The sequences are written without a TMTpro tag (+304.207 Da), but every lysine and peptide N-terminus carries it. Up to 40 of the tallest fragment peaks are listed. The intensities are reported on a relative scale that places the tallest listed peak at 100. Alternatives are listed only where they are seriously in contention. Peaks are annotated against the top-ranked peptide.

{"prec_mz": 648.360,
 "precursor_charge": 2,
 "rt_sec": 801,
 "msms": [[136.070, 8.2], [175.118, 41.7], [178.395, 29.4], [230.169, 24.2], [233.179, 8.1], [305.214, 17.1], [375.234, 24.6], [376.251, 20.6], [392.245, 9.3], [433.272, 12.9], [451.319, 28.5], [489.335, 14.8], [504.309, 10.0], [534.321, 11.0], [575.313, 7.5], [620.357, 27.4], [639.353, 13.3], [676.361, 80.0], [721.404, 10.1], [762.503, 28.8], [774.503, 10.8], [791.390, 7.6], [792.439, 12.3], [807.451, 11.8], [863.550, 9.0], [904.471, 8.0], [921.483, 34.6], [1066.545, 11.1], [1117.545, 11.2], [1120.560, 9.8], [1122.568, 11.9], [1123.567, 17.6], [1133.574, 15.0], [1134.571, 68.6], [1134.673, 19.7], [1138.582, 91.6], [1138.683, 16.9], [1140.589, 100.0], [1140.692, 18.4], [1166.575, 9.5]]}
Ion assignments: y1 +R (175.118) | y3 +LS (375.234) | y5 +AE (575.313) | y6 +T (676.361) | y7 +D (791.390) | y8 +L (904.471) | b1 +S (392.245) | b3 +LD (620.357) | b4 +T (721.404) | b5 +A (792.439) | b6 +E (921.483) | precursor-H2O(2+) (639.353) | tag ion (305.214)
Putative IDs:
1. SLDTAELSR (99%)
Mods: only the fixed ones
Theoretical neutral mass: 1294.7053 Da
Organism: Saccharomyces cerevisiae
Observed mass: 1294.705 Da
Stretches of unproven order: L7-S8

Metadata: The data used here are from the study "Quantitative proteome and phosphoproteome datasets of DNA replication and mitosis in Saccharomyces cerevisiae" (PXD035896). Sample from Saccharomyces cerevisiae. The study profiles proteome and phosphoproteome changes during S-phase progression and mitotic arrest in budding yeast. Triplicate cultures were synchronized in G1 with alpha factor and released into fresh medium (harvested at 30 and 40 min, early and late S-phase) or into nocodazole (harvested at 90 min, mitotic arrest). Samples were multiplexed with TMT isobaric tags. The sample: strain: W303; material: cells; genotype: wild type; medium: YEPD (yeast extract, peptone, glucose); method: TMT isobaric labelling. Digest: trypsin. Acquired with HCD fragmentation.